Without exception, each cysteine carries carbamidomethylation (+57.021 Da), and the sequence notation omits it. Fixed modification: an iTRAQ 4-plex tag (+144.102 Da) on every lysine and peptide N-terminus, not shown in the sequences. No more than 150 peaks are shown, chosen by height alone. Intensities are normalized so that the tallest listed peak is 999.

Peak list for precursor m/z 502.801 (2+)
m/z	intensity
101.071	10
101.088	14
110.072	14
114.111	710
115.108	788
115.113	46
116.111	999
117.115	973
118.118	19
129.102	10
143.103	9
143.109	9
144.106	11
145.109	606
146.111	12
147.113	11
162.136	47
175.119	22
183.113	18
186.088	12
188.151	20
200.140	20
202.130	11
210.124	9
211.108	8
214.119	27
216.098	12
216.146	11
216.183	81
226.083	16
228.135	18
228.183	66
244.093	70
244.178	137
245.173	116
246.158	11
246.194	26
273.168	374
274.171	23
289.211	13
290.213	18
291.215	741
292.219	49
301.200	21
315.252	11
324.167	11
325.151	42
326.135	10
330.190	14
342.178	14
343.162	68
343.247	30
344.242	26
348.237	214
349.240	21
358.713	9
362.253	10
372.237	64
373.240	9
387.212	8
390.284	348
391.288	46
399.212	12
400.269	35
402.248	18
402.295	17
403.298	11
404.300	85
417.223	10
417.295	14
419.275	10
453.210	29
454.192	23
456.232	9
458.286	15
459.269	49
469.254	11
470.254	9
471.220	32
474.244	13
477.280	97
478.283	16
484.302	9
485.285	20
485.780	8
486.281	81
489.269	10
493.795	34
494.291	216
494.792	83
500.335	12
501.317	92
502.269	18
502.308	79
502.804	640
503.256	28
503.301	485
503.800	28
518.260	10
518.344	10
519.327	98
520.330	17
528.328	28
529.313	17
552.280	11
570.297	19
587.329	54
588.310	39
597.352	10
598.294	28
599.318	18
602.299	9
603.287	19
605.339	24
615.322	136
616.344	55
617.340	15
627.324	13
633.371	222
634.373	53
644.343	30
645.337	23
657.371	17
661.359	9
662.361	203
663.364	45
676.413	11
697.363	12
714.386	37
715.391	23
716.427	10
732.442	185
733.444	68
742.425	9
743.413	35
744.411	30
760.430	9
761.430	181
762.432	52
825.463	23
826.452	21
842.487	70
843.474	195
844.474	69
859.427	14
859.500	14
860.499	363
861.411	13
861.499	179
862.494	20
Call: VVGQEGK
Est. probability: 99%
Runners-up: nothing close
Modified residues: only the fixed ones
Monoisotopic mass: 1003.5906 Da
Explained intensity: 64%
Cleavages seen: 6 of 6
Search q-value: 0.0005
Marked peaks: imm. Q (101.071), reporter ion (114.111), reporter ion (115.108), reporter ion (115.113), reporter ion (116.111), reporter ion (117.115), reporter ion isotope (118.118), cleaved tag (145.109), cleaved tag isotope (146.111), a1 (216.183), b1 (244.178), y1 (291.215), y1 isotope (292.219), a2 (315.252), b2 (343.247), y2 (348.237), y2 isotope (349.240), b3 (400.269), y3-18 (459.269), y3 (477.280), y3 isotope (478.283), parent-18^2+ (493.795), parent-17^2+ (494.291), parent-17^2+ isotope (494.792), a4 (500.335), parent^2+ (502.804), parent^2+ isotope (503.301), parent^2+ 2nd isotope (503.800), b4 (528.328), y4-18 (587.329), y4-17 (588.310), y4 (605.339), y5-17 (645.337), b5 (657.371), y5 (662.361), y5 isotope (663.364), b6-17 (697.363), b6 (714.386), b6 isotope (715.391), y6-18 (743.413), y6-18 isotope (744.411), y6 (761.430), y6 isotope (762.432)

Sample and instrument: The sample under study is from Mus musculus. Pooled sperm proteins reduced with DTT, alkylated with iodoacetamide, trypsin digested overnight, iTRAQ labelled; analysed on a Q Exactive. The protein sample was treated with trypsin for digestion. The mass spectrometer was Q Exactive.